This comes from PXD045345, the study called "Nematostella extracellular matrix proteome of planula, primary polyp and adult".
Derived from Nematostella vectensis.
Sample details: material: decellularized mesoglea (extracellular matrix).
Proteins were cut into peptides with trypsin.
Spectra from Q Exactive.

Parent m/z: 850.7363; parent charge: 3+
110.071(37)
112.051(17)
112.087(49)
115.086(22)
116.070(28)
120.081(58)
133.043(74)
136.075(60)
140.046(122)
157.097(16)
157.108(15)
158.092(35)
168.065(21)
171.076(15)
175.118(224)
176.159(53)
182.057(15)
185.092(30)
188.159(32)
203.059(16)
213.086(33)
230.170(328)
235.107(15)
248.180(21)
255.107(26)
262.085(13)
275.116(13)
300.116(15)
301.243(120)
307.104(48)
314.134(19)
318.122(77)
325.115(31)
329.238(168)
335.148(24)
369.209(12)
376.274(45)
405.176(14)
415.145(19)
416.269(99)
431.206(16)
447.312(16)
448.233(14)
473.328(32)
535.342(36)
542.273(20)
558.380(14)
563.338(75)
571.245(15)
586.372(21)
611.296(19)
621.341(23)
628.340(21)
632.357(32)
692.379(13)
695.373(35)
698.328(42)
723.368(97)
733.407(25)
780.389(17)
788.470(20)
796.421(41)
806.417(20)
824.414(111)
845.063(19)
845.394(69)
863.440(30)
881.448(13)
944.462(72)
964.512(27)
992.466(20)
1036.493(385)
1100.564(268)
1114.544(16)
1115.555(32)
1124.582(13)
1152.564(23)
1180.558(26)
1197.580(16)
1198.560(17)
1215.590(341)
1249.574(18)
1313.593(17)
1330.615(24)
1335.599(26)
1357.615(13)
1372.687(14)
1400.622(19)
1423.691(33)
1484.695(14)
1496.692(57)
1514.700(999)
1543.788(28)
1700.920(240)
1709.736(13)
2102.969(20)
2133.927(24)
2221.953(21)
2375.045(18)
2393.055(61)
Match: (tmt)-VSFC(cam)TPDPSDDRVFSYIC(cam)R
Estimated confidence: secure
Calculated mass: 2549.1882 Da | Precursor mass error: -0.4 ppm | Matched intensity: 74% | Source protein: PID domain-containing protein (NEMVEDRAFT_v1g54859, A7S014) | Protein positions: 90-108 | Organism: Nematostella vectensis
Annotated peaks:
m/z 1514.700: y12
m/z 1036.493: b7
m/z 1215.590: y9
m/z 230.170: whole tag
m/z 1100.564: y8
m/z 175.118: y1
m/z 329.238: b1
m/z 301.243: a1
m/z 824.414: b5
m/z 416.269: b2
m/z 723.368: b4
m/z 318.122: y2-NH3
m/z 563.338: b3
m/z 133.043: C(cam) immonium
m/z 944.462: y7
m/z 845.394: y6
m/z 136.075: Y immonium
m/z 120.081: F immonium
m/z 1496.692: y12-H2O
m/z 112.087: R-NH3 immonium
m/z 698.328: y5
m/z 796.421: a5
m/z 535.342: a3
m/z 695.373: a4
m/z 158.092: y1-NH3
m/z 213.086: internal PD
m/z 185.092: internal PS
m/z 1335.599: b10
m/z 1330.615: y10
m/z 335.148: y2
m/z 2221.953: y18
m/z 542.273: y8-NH3++
m/z 2102.969: b16
m/z 845.063: prec-NH3+++
m/z 611.296: y4
m/z 1400.622: y11-NH3
m/z 415.145: internal DPSD
m/z 314.134: internal TPD
m/z 1313.593: y10-NH3
m/z 1198.560: y9-NH3
m/z 1197.580: y9-H2O
m/z 431.206: y3-NH3
m/z 157.097: internal PS-CO
m/z 300.116: internal DPS
m/z 235.107: internal SF
m/z 571.245: internal PSDDR
m/z 157.108: y1-H2O
m/z 448.233: y3
m/z 262.085: internal C(cam)T